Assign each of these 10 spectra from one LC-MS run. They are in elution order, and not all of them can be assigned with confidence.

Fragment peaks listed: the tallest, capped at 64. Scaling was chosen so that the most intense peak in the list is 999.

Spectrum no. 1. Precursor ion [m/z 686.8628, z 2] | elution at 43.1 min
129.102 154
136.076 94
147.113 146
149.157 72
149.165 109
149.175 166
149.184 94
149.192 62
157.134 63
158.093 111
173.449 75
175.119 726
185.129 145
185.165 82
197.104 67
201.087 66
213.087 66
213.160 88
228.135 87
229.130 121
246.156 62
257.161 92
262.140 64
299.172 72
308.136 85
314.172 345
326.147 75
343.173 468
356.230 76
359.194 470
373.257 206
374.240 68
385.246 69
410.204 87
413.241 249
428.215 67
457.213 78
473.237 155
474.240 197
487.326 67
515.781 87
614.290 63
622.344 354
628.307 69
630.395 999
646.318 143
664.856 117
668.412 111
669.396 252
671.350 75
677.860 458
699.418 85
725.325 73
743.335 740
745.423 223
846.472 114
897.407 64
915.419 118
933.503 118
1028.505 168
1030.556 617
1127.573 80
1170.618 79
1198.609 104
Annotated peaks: 175.119 y1, 246.156 y2, 630.395 y6, 745.423 y7, 846.472 y8, 933.503 y9, 1030.556 y10, 515.781 y10(2+), 622.344 y12(2+), 343.173 b3, 628.307 b6, 743.335 b7, 915.419 b9, 1028.505 b10, 1127.573 b11, 1198.609 b12, 158.093 y1-17, 229.130 y2-17, 326.147 b3-17, 725.325 b7-18, 897.407 b9-18, 1170.618 a12, 677.860 precursor-18(2+), 185.165 LV-28 internal, 213.160 LV internal, 385.246 ATLV internal
Leading candidate: EGRPSTN[Deamidated]ATLVAR
Estimated confidence: confident

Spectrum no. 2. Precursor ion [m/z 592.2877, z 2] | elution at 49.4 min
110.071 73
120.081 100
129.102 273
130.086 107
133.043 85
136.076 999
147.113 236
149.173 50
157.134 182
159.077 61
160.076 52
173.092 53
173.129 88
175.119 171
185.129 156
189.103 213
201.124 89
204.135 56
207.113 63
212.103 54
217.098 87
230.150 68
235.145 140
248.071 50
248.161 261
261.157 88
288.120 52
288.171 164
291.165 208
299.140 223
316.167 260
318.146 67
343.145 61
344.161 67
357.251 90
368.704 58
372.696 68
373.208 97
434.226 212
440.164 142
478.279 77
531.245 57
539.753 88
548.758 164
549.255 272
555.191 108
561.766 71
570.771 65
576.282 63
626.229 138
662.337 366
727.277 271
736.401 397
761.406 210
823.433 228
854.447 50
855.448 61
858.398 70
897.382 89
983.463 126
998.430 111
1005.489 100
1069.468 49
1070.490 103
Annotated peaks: 175.119 y1, 736.401 y6, 368.704 y6(2+), 823.433 y7, 983.463 y8, 1070.490 y9, 201.124 b2, 343.145 b3-18, 173.129 a2, 133.043 imm C(cam), 136.076 imm Y
Leading candidate: LSC[Carbamidomethyl]SPTTVYR
Estimated confidence: probable

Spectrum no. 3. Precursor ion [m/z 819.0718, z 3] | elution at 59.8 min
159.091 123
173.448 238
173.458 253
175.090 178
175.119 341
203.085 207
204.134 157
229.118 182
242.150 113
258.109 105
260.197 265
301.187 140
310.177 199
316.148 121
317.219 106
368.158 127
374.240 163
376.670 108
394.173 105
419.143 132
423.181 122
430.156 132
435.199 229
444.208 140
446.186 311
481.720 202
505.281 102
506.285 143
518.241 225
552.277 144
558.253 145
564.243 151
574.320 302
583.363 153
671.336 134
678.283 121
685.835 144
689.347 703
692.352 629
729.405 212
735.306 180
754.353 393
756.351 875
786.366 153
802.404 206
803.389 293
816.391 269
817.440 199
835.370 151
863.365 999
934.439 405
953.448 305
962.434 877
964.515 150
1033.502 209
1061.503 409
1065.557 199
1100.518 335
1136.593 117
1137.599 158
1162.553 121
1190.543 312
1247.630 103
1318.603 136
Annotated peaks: 260.197 y2, 574.320 y5, 689.347 y6, 817.440 y7, 964.515 y8, 1065.557 y9, 1136.593 y10, 435.199 b3, 564.243 b4, 678.283 b5, 735.306 b6, 368.158 b6(2+), 863.365 b7, 962.434 b8, 481.720 b8(2+), 1061.503 b9, 1190.543 b10, 1318.603 b11, 671.336 y6-18, 1247.630 y11-17, 423.181 b7-18(2+), 835.370 a7, 934.439 a8, 1033.502 a9, 1162.553 a10, 229.118 VE internal, 258.109 EQ internal, 430.156 N[Deamidated]GQE internal, 1137.599 y10 iso1
Leading candidate: RYDENGQVVEQATFKN[Deamidated]GQEIK selected as M+1
Estimated confidence: probable

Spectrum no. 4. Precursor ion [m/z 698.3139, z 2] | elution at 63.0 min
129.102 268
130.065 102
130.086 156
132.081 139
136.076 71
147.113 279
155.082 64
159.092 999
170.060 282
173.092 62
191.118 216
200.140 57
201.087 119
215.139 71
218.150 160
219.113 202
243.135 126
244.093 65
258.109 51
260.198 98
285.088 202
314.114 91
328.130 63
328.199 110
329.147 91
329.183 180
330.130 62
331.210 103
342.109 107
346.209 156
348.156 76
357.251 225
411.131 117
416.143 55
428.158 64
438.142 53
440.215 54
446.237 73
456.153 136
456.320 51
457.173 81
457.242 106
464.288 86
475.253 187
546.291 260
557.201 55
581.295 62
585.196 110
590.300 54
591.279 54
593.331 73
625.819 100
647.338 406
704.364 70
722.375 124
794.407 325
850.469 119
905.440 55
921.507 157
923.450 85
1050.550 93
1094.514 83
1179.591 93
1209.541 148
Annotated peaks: 147.113 y1, 218.150 y2, 346.209 y3, 475.253 y4, 546.291 y5, 647.338 y6, 794.407 y7, 923.450 y8, 1094.514 y10, 1209.541 y11, 129.102 y1-18, 130.086 y1-17, 200.140 y2-18, 328.199 y3-18, 329.183 y3-17, 457.242 y4-18, 905.440 y8-18, 285.088 b2-17, 342.109 b3-17, 456.153 b4-17, 585.196 b5-17, 155.082 TA-18 internal, 173.092 TA internal, 201.087 AE internal, 244.093 NE internal, 258.109 EQ internal, 329.147 AEQ internal, 416.143 N[Deamidated]GNE internal, 159.092 imm W
Leading candidate: WN[Deamidated]GNEFTAEQAK
Estimated confidence: confident

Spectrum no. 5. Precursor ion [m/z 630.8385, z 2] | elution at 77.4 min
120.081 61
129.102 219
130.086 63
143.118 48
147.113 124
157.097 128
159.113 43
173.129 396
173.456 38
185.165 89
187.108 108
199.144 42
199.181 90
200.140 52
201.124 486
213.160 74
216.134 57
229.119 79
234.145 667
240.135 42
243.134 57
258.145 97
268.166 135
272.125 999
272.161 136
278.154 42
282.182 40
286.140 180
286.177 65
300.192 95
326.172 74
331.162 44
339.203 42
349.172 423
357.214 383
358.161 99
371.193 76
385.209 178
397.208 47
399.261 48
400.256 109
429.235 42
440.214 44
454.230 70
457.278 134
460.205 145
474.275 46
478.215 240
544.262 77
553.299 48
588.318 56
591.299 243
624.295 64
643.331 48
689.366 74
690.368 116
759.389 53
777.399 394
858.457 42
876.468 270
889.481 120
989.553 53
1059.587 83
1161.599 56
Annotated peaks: 147.113 y1, 234.145 y2, 349.172 y3, 478.215 y4, 591.299 y5, 690.368 y6, 777.399 y7, 876.468 y8, 989.553 y9, 1161.599 y11, 157.097 b2, 272.125 b3, 385.209 b4, 130.086 y1-17, 216.134 y2-18, 331.162 y3-18, 460.205 y4-18, 759.389 y7-18, 858.457 y8-18, 553.299 b6-18, 129.102 a2, 357.214 a4, 159.113 VS-28 internal, 185.165 IV-28 internal, 187.108 VS internal, 201.124 DI-28 internal, 213.160 IV internal, 229.119 DI internal, 243.134 IE internal, 268.166 VSV-18 internal, 282.182 IVS-18 internal, 286.140 GDI internal, 286.177 VSV internal, 300.192 IVS internal, 358.161 IEN[Deamidated] internal, 399.261 IVSV internal, 429.235 SVIE internal
Leading candidate: VGDIVSVIEN[Deamidated]SK
Estimated confidence: confident

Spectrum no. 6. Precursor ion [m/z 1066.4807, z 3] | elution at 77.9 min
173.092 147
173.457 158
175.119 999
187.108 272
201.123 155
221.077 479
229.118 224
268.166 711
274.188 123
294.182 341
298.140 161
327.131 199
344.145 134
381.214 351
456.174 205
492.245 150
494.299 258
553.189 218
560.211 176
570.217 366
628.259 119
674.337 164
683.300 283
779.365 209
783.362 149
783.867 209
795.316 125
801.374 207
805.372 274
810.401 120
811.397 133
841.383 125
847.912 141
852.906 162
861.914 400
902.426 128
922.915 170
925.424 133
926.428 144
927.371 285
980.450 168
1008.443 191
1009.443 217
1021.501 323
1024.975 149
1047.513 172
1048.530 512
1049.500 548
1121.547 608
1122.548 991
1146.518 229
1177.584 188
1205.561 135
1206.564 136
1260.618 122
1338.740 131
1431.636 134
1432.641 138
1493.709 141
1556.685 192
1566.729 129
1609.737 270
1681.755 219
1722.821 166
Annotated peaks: 221.077 y2, 801.374 b7, 902.426 b8, 1049.500 b9, 1177.584 b10, 1609.737 b14, 805.372 b14(2+), 1722.821 b15, 861.914 b15(2+), 1024.975 b18(2+), 1146.518 b20(2+), 783.362 b7-18, 852.906 b15-18(2+), 1021.501 a9, 327.131 PND internal, 344.145 EDV internal, 456.174 PNDE internal, 570.217 PNDEN internal, 683.300 PNDENI internal
Leading candidate: EGVRETETFKETSDIPNDENIEDVEVSD selected as M+1
Estimated confidence: probable

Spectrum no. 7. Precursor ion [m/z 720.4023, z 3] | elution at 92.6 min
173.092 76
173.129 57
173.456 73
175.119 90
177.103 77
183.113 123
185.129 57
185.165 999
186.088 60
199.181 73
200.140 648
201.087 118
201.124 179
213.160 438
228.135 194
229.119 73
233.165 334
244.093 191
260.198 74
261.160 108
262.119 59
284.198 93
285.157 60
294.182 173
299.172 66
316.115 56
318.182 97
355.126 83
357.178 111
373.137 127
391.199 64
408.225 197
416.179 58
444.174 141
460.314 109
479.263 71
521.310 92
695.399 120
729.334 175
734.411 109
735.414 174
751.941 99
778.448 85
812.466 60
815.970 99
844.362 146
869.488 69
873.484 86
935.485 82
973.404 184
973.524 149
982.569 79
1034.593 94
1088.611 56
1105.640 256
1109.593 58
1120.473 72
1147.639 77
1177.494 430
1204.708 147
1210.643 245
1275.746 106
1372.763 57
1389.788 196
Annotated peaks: 294.182 y2, 408.225 y3, 521.310 y4, 261.160 y4(2+), 778.448 y7, 873.484 y17(2+), 973.524 y19(2+), 213.160 b2, 284.198 b3, 391.199 y3-17, 185.165 a2, 285.157 NAV internal, 299.172 AIN internal, 316.115 EEG internal
Leading candidate: VIAEEGAINAVANKSGIINFK selected as M+1
Estimated confidence: probable

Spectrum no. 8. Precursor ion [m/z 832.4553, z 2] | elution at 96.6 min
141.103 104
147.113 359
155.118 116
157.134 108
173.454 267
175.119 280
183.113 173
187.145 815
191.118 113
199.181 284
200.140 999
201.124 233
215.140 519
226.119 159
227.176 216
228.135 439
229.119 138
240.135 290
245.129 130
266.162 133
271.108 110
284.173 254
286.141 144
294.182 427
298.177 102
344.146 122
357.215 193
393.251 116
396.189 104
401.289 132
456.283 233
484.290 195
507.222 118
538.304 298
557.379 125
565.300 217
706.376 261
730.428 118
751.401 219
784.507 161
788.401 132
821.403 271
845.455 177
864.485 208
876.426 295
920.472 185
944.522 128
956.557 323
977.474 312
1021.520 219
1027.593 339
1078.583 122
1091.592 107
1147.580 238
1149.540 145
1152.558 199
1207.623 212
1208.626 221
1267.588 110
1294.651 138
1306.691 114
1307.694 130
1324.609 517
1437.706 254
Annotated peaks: 147.113 y1, 294.182 y2, 393.251 y3, 565.300 y5, 751.401 y7, 864.485 y8, 1078.583 y10, 1207.623 y11, 1306.691 y12, 229.119 b2, 357.215 b3, 456.283 b4, 201.124 a2, 1208.626 y11 iso1, 1307.694 y12 iso1
Leading candidate: VEKVEDVLSVGDVFK selected as M+1
Estimated confidence: confident

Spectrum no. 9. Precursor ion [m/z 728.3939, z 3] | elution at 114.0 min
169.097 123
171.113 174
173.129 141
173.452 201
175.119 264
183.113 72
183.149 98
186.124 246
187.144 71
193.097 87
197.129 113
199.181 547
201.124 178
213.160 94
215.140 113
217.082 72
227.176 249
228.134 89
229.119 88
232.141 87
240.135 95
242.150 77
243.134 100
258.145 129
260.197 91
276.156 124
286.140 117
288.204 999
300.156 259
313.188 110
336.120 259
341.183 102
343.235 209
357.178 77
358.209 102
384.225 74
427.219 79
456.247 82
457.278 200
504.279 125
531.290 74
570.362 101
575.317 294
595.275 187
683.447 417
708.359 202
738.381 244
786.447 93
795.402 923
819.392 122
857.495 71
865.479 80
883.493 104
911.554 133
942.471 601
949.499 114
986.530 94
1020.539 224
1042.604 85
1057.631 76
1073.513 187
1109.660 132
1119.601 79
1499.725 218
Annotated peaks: 175.119 y1, 232.141 y2, 531.290 y5, 786.447 y8, 986.530 y10
Leading candidate: TQQNIEAIGQIEAGVVLADGR selected as M+1
Estimated confidence: possible

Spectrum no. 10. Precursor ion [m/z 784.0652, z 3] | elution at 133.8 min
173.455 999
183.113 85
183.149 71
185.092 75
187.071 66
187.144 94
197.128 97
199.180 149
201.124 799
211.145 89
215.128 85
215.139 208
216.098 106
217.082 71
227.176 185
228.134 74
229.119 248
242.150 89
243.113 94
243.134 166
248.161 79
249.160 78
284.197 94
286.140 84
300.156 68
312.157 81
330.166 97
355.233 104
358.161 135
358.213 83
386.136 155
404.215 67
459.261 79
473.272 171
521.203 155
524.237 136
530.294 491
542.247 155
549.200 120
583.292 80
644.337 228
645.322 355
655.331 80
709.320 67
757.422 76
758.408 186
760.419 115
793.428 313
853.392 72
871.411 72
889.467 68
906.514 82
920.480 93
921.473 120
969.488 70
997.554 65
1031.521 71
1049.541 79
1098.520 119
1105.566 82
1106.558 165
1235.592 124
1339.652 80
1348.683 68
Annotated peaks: 248.161 y2, 473.272 y4, 530.294 y5, 645.322 y6, 758.408 y7, 921.473 y8, 1049.541 y10, 1106.558 y11, 1235.592 y12, 1348.683 y13, 229.119 b2, 358.161 b3, 358.213 y3-18, 228.134 y4-18(2+), 1031.521 y10-18, 542.247 b5-18, 655.331 b6-18, 871.411 b8-18, 201.124 a2, 330.166 a3, 286.140 IN[Deamidated]G internal, 300.156 LEG internal
Leading candidate: DIETTISEILEGGAYIN[Deamidated]GPQTK
Estimated confidence: confident

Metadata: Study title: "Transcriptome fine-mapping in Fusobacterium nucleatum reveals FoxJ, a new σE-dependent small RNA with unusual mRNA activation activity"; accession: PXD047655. Species sampled: Fusobacterium nucleatum subsp. nucleatum ATCC 23726. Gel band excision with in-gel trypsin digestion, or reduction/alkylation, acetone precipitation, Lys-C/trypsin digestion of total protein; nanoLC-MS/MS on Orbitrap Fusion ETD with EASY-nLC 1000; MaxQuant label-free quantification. Peptides were generated by digestion with trypsin. The instrument was Orbitrap Fusion, and the fragmentation method was HCD.